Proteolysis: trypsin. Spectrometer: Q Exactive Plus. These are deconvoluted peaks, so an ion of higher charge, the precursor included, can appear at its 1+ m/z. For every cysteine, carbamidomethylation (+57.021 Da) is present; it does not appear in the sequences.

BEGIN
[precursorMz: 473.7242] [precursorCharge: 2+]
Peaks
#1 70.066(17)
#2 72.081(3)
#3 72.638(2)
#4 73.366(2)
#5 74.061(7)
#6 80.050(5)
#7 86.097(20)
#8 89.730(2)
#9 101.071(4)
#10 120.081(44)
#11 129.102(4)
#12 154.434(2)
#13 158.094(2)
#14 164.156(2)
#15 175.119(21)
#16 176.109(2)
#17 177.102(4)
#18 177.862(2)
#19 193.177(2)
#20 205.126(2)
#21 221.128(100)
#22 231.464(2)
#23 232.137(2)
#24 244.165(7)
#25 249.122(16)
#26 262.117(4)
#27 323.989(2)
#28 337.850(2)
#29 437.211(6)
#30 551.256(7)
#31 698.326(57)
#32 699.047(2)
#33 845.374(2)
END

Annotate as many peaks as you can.
74.06 (a1) | 120.08 (imm F) | 158.09 (y1-NH3) | 175.12 (y1) | 221.13 (a2) | 249.12 (b2) | 262.12 (FN internal) | 437.21 (y3) | 551.26 (y4) | 698.33 (y5)

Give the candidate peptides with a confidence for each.
#1 TFFNFDR, firm, 99%

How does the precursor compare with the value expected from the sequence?
m/z calculated: 473.7245. Resulting error: -0.7 ppm.